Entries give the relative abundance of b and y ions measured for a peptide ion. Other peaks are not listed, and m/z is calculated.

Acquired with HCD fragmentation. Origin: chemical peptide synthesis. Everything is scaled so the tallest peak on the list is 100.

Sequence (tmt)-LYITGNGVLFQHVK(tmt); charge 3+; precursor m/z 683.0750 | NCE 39
peak 306.705 / 41 "y3 2+"
peak 343.254 / 16 "b1"
peak 370.734 / 3 "y4 2+"
peak 376.276 / 100 "y1"
peak 444.269 / 11 "y5 2+"
peak 475.344 / 89 "y2"
peak 500.811 / 9 "y6 2+"
peak 506.318 / 28 "b2"
peak 578.856 / 2 "y8 2+"
peak 612.403 / 75 "y3"
peak 619.402 / 41 "b3"
peak 714.912 / 3 "y11 2+"
peak 720.449 / 22 "b4"
peak 740.462 / 21 "y4"
peak 771.454 / 2 "y12 2+"
peak 777.471 / 16 "b5"
peak 786.940 / 2 "b12 2+"
peak 852.985 / 2 "y13 2+"
peak 887.530 / 27 "y5"
peak 891.514 / 15 "b6"
peak 948.535 / 79 "b7"
peak 1000.614 / 12 "y6"
peak 1047.604 / 49 "b8"
peak 1099.682 / 2 "y7"
peak 1160.688 / 20 "b9"
peak 1307.756 / 6 "b10"
peak 1435.815 / 3 "b11"

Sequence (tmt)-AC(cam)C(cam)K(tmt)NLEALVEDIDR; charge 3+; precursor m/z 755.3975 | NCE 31
peak 175.119 / 67 "y1"
peak 301.207 / 10 "b1"
peak 403.230 / 57 "y3"
peak 518.257 / 14 "y4"
peak 546.788 / 19 "b5 2+"
peak 603.330 / 19 "b6 2+"
peak 647.299 / 5 "y5"
peak 667.852 / 48 "b7 2+"
peak 703.370 / 43 "b8 2+"
peak 759.912 / 43 "b9 2+"
peak 809.446 / 24 "b10 2+"
peak 822.462 / 5 "y12 2+"
peak 859.452 / 10 "y7"
peak 873.968 / 24 "b11 2+"
peak 902.477 / 5 "y13 2+"
peak 930.489 / 24 "y8"
peak 931.481 / 100 "b12 2+"
peak 982.493 / 14 "y14 2+"
peak 988.023 / 5 "b13 2+"
peak 1045.537 / 67 "b14 2+"
peak 1059.532 / 14 "y9"

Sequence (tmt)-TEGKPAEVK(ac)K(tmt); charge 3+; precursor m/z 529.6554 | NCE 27
peak 273.694 / 14 "y2 2+"
peak 323.192 / 23 "b4 2+"
peak 323.228 / 19 "y3 2+"
peak 371.718 / 7 "b5 2+"
peak 376.276 / 43 "y1"
peak 387.750 / 5 "y4 2+"
peak 407.237 / 19 "b6 2+"
peak 423.268 / 2 "y5 2+"
peak 471.795 / 100 "y6 2+"
peak 521.293 / 24 "b8 2+"
peak 546.381 / 49 "y2"
peak 606.345 / 7 "b9 2+"
peak 774.492 / 10 "y4"
peak 813.467 / 3 "b6"
peak 845.529 / 4 "y5"
peak 942.582 / 9 "y6"
peak 1041.578 / 2 "b8"

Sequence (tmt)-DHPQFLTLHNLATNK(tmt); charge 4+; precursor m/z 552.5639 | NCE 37
peak 241.632 / 4 "b2 2+"
peak 290.158 / 2 "b3 2+"
peak 345.197 / 40 "b1"
peak 354.187 / 31 "b4 2+"
peak 376.276 / 22 "y1"
peak 427.722 / 24 "b5 2+"
peak 440.242 / 23 "b9 3+"
peak 478.256 / 41 "b10 3+"
peak 482.256 / 100 "b2"
peak 484.264 / 20 "b6 2+"
peak 490.319 / 33 "y2"
peak 513.798 / 6 "y7 2+"
peak 515.951 / 4 "b11 3+"
peak 534.787 / 22 "b7 2+"
peak 591.366 / 65 "y3"
peak 620.864 / 2 "y9 2+"
peak 659.859 / 4 "b9 2+"
peak 662.403 / 57 "y4"
peak 677.406 / 2 "y10 2+"
peak 707.367 / 4 "b4"
peak 716.880 / 3 "b10 2+"
peak 750.940 / 4 "y11 2+"
peak 775.488 / 15 "y5"
peak 854.436 / 3 "b5"
peak 889.530 / 9 "y6"
peak 967.520 / 2 "b6"
peak 1026.589 / 3 "y7"
peak 1068.568 / 1 "b7"
peak 1181.652 / 3 "b8"

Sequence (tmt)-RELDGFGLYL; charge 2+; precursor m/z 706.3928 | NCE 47
peak 132.102 / 11 "y1"
peak 295.165 / 30 "y2"
peak 386.271 / 27 "b1"
peak 400.727 / 55 "b5 2+"
peak 474.261 / 29 "b6 2+"
peak 502.772 / 49 "b7 2+"
peak 515.314 / 14 "b2"
peak 559.314 / 3 "b8 2+"
peak 628.398 / 14 "b3"
peak 743.425 / 100 "b4"
peak 800.446 / 26 "b5"
peak 947.515 / 15 "b6"
peak 1004.536 / 40 "b7"
peak 1117.620 / 2 "b8"

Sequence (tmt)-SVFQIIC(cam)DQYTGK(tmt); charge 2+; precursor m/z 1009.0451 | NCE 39
peak 317.202 / 56 "b1"
peak 376.276 / 34 "y1"
peak 416.271 / 56 "b2"
peak 433.297 / 42 "y2"
peak 534.345 / 43 "y3"
peak 563.339 / 45 "b3"
peak 691.398 / 100 "b4"
peak 697.408 / 23 "y4"
peak 804.482 / 54 "b5"
peak 825.467 / 37 "y5"
peak 917.566 / 22 "b6"
peak 940.494 / 15 "y6"
peak 1077.596 / 5 "b7"
peak 1100.524 / 26 "y7"
peak 1192.623 / 16 "b8"
peak 1213.608 / 23 "y8"
peak 1320.682 / 6 "b9"
peak 1326.693 / 7 "y9"
peak 1454.751 / 3 "y10"
peak 1601.819 / 3 "y11"

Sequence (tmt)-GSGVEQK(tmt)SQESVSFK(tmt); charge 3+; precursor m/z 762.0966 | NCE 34
peak 376.276 / 100 "y1"
peak 523.344 / 67 "y2"
peak 572.840 / 67 "b7 2+"
peak 610.376 / 100 "y3"
peak 616.356 / 33 "b8 2+"
peak 659.356 / 67 "b5"
peak 680.385 / 67 "b9 2+"
peak 709.445 / 33 "y4"
peak 744.907 / 100 "b10 2+"
peak 788.423 / 67 "b11 2+"
peak 796.477 / 67 "y5"
peak 813.467 / 33 "y10 2+"
peak 837.957 / 33 "b12 2+"

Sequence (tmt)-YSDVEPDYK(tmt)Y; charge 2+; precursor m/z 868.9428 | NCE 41
peak 393.234 / 17 "b1"
peak 480.266 / 9 "b2"
peak 539.339 / 20 "y2"
peak 595.292 / 100 "b3"
peak 694.361 / 20 "b4"
peak 702.402 / 32 "y3"
peak 778.406 / 1 "b9 2+"
peak 817.429 / 3 "y4"
peak 823.404 / 27 "b5"
peak 914.482 / 28 "y5"
peak 920.456 / 1 "b6"
peak 1035.483 / 16 "b7"
peak 1043.525 / 3 "y6"
peak 1142.593 / 3 "y7"
peak 1198.547 / 1 "b8"
peak 1344.652 / 2 "y9"

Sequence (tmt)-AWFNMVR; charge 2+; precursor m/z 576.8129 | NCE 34
peak 175.119 / 100 "y1"
peak 274.187 / 5 "y2"
peak 301.207 / 34 "b1"
peak 405.228 / 5 "y3"
peak 487.287 / 20 "b2"
peak 519.271 / 5 "y4"
peak 634.355 / 15 "b3"
peak 666.339 / 11 "y5"
peak 748.398 / 59 "b4"
peak 852.419 / 33 "y6"
peak 879.438 / 54 "b5"
peak 978.507 / 23 "b6"

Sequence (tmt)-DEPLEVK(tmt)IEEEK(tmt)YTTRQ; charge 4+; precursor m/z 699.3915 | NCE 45
peak 147.076 / 14 "y1"
peak 303.178 / 5 "y2"
peak 345.197 / 100 "b1"
peak 404.225 / 9 "y3"
peak 474.240 / 98 "b2"
peak 505.273 / 7 "y4"
peak 513.301 / 5 "y6 2+"
peak 571.292 / 25 "b3"
peak 577.822 / 4 "y7 2+"
peak 635.376 / 18 "b7 2+"
peak 642.343 / 4 "y8 2+"
peak 668.336 / 8 "y5"
peak 684.377 / 26 "b4"
peak 691.918 / 2 "b8 2+"
peak 709.743 / 2 "b12 3+"
peak 756.440 / 6 "b9 2+"
peak 763.407 / 3 "y10 2+"
peak 813.419 / 38 "b5"
peak 817.456 / 3 "y16 3+"
peak 820.961 / 3 "b10 2+"
peak 831.463 / 4 "b15 3+"
peak 885.482 / 4 "b11 2+"
peak 912.488 / 12 "b6"
peak 1025.594 / 4 "y6"
peak 1112.633 / 3 "y14 2+"
peak 1154.637 / 4 "y7"
peak 1412.722 / 3 "y9"
peak 1525.806 / 5 "y10"